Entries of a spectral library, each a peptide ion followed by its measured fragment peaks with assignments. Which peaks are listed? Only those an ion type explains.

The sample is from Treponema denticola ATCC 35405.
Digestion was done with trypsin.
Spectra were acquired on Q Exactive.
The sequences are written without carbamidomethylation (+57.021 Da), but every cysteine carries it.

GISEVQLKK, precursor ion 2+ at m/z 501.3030
129.102: 30 y1-H2O
130.086: 9 y1-NH3
143.118: 100 a2
147.113: 8 y1
171.113: 13 b2
173.129: 1 int IS-CO
183.113: 2 int IS-H2O
189.087: 6 int SE-CO
199.071: 4 int SE-H2O
200.140: 1 int VQ-CO
201.123: 2 int IS
214.155: 3 int QL-CO
217.082: 20 int SE
228.134: 15 int VQ
240.134: 4 b3-H2O
242.150: 3 int QL
242.186: 8 int LK
257.197: 3 y2-H2O
258.145: 4 b3
275.208: 12 y2
298.139: 1 int SEV-H2O
316.150: 9 int SEV
339.166: 3 int EVQ-H2O
341.219: 1 int VQL
357.175: 3 int EVQ
370.243: 1 int QLK
388.292: 6 y3
416.251: 3 y7++
444.210: 9 int SEVQ
498.339: 3 y4-H2O
499.325: 5 y4-NH3
516.349: 4 y4
615.420: 10 y5
744.461: 3 y6
831.493: 23 y7
Conf.: 0.99

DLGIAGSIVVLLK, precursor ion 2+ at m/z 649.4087
129.102: 9 y1-H2O
130.086: 6 y1-NH3
143.118: 31 int LG-CO
147.113: 12 y1
171.113: 11 int LG
199.144: 4 int VV
201.123: 100 a2
213.159: 6 int IV
229.118: 69 b2
242.149: 3 int GIA
258.145: 6 a3
260.197: 12 y2
268.129: 3 b3-H2O
282.180: 3 int SIV-H2O
286.139: 81 b3
300.191: 3 int SIV
312.228: 7 int IVV
329.181: 7 int IAGS
357.213: 11 int GSIV
373.280: 16 y3
472.349: 14 y4
571.418: 7 y5
640.403: 6 precursor-H2O++
828.554: 13 y8
899.592: 21 y9
1069.698: 4 y11
Conf.: 0.99

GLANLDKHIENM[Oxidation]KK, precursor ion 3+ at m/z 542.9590
129.102: 46 y1-H2O
130.086: 9 y1-NH3
143.118: 100 a2
147.113: 12 y1
171.113: 30 b2
242.150: 7 b3
275.207: 5 y2
414.199: 3 int ANLD
426.242: 4 y7-CH4SO++
458.245: 3 y7++
522.287: 3 y8++
536.283: 4 y4
601.333: 6 y5-CH4SO
665.333: 6 y5
714.413: 9 y6-CH4SO
778.413: 5 y6
851.473: 10 y7-CH4SO
915.472: 6 y7
Conf.: 0.99

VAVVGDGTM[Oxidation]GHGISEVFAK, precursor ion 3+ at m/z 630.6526
120.081: 38 immonium F
129.102: 43 y1-H2O
130.086: 24 y1-NH3
143.118: 57 a2
147.113: 37 y1
157.097: 8 int VG
171.113: 100 b2
171.149: 27 int VV-CO
183.113: 5 y3++
199.144: 9 int VV
200.139: 9 y2-H2O
201.124: 9 y2-NH3
217.082: 6 int SE
218.150: 34 y2
270.181: 30 b3
316.152: 4 int SEV
365.219: 26 y3
464.288: 10 y4
494.269: 4 y9++
680.358: 11 y6
729.358: 11 y15-CH4SO++
761.354: 7 y15++
850.467: 16 y8
987.526: 6 y9
1044.545: 7 y10
Conf.: 0.99